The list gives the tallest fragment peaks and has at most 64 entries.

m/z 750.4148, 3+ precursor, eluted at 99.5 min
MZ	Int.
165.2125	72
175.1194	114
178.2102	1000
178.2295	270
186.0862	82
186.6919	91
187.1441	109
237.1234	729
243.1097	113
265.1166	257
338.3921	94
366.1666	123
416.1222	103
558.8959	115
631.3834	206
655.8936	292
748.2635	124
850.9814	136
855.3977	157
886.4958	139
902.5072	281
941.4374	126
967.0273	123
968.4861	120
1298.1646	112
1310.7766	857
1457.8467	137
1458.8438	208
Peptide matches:
1. TYTIANQFPLNK[GG]LTELLR: 90%
Chemical formula: C102H165N27O30
Bond coverage: 6 of 17
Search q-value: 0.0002
Protein match: Phenylalanine--tRNA ligase beta subunit (FARSB, Q9NSD9)
Position in protein: 384-401
Explained peaks: 175.1194 [y1], 186.0862 [internal-AN], 237.1234 [a2], 243.1097 [internal-NQ], 265.1166 [b2], 366.1666 [b3], 631.3834 [y5], 655.8936 [y10^2], 1310.7766 [y10], 1457.8467 [y11], 1458.8438 [y11 M+1]

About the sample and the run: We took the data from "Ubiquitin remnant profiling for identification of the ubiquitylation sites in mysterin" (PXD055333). The sample material stems from Homo sapiens. The sample: strain: HEK293T; material: cells; genotype: mysterin RING finger mutant (H4014N) overexpression; extract: K-ε-GG ubiquitin remnant peptide enrichment. Proteins were digested with trypsin. The measurements used Orbitrap Fusion Lumos as the mass spectrometer and HCD for fragmentation.